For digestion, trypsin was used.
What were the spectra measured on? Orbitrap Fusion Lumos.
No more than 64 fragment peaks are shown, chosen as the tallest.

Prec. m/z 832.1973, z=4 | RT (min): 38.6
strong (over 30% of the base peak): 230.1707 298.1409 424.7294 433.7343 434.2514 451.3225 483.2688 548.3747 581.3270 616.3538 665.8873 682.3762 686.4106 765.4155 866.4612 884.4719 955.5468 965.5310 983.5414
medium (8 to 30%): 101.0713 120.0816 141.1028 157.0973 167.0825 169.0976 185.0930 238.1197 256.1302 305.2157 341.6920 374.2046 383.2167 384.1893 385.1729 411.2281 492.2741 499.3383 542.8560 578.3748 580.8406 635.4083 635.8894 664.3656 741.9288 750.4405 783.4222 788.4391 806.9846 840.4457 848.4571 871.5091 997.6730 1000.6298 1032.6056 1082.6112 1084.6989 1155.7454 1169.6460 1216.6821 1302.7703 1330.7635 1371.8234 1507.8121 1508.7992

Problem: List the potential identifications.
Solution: [TMTpro]-EFTTTVVSC[Carbamidomethyl]SPAELQTDASGGK[TMTpro]K[TMTpro]
Certainty: good

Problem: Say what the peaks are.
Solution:
  101.0713 Q immonium
  120.0816 F immonium
  141.1028 int. PA-28
  157.0973 int. SP-28
  167.0825 int. SP-18
  169.0976 int. PA
  185.0930 int. SP
  238.1197 int. SPA-18
  256.1302 int. SPA
  298.1409 int. PAE
  305.2157 whole tag
  385.1729 int. SPAE
  411.2281 int. PAEL
  434.2514 b1
  451.3225 y1
  499.3383 y4^2
  542.8560 y5^2
  578.3748 y6^2
  581.3270 b2
  635.8894 y7^2
  664.3656 b3-18
  682.3762 b3
  686.4106 y8^2
  741.9288 y9-17^2
  750.4405 y9^2
  765.4155 b4-18
  783.4222 b4
  806.9846 y10^2
  848.4571 y19^3
  866.4612 b5-18
  871.5091 y11^2
  884.4719 b5
  955.5468 y13^2
  965.5310 b6-18
  983.5414 b6
  997.6730 y4
  1082.6112 b7
  1084.6989 y5
  1155.7454 y6
  1169.6460 b8
  1371.8234 y8

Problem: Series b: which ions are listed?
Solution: b1, b2, b3, b4, b5, b6, b7 and b8.

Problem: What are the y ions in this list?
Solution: y1, y4, y5, y6, y7, y8, y9, y10, y11, y13 and y19.

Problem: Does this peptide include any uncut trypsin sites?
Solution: 1: after K22.